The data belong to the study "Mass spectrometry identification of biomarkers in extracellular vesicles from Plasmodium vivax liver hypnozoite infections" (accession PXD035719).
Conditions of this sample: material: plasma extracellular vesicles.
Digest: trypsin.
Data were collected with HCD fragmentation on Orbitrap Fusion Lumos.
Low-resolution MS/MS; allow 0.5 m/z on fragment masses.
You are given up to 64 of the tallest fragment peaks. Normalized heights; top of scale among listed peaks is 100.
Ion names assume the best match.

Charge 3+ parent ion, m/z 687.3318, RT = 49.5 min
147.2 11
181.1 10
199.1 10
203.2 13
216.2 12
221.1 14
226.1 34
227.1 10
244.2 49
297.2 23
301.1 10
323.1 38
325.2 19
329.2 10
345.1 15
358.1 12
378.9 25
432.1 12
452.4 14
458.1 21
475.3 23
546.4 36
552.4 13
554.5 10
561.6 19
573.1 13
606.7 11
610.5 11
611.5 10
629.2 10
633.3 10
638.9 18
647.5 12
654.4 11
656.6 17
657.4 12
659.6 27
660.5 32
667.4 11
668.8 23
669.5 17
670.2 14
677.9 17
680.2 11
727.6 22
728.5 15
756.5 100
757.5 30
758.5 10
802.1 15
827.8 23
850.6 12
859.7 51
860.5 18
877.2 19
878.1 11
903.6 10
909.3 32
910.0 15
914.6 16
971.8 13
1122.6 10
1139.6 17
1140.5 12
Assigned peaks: 147.2 is y1; 475.3 is y4; 546.4 is y5; 659.6 is y6; 756.5 is y7; 378.9 is y7^2; 802.1 is y14^2; 859.7 is y15^2; 909.3 is y16^2; 606.7 is y16^3; 244.2 is b2; 226.1 is b2-18; 216.2 is a2; 757.5 is y7 iso1
Interpretation: ENVDNLHTSM(+31.99)MPLATNLK
Chance of being right: 20%
Close rivals: ENVDNLHTSMM(+31.99)PLATNLK [20%]; other [60%]
Same sequence; the site is what is uncertain.
Precursor neutral mass: 2058.974 Da